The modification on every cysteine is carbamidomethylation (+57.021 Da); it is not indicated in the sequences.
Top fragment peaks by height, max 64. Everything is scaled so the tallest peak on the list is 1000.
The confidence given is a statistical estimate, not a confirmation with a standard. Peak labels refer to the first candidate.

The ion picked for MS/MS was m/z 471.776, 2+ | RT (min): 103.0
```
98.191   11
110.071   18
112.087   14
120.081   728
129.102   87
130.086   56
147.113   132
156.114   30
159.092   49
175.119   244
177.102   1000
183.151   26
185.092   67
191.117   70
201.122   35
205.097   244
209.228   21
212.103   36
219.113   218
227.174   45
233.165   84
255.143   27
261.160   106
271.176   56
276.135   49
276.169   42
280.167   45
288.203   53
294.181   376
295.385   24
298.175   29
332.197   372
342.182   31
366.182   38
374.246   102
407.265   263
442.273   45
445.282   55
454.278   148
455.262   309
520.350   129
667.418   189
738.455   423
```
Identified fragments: {"y1 +K": 147.113, "y2 +F": 294.181, "y3 +L": 407.265, "y4 +I": 520.350, "y5 +F": 667.418, "y6 +A": 738.455, "b2 +GF": 205.097, "b3 +A": 276.135, "y1-H2O": 129.102, "y1-NH3": 130.086, "y2-H2O": 276.169, "a2": 177.102, "internal-FA-CO": 191.117, "internal-FA": 219.113, "internal-IL": 227.174, "internal-FI-CO": 233.165, "internal-FI": 261.160, "internal-AFI": 332.197, "internal-FAF": 366.182, "internal-FIL": 374.246, "internal-AFIL": 445.282, "imm. F": 120.081}
Putative peptide: GFAFILFK, secure, 99%
Mods: none
Elemental formula: C50H71N9O9
Calculated monoisotopic mass: 941.5375 Da
Bond coverage: 6 of 7
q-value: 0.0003
Precursor neutral mass: 941.537 Da
Stretches of unproven order: G1-F2

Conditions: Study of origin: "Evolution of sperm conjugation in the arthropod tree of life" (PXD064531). The sample: organism: Cuerna striata; material: spermatostyles (pooled from several males); extract: SDS-PAGE gel slice, in-gel tryptic digest; fraction: gel slice 3. Cleavage enzyme: trypsin. Instrument of acquisition: Orbitrap Fusion Lumos.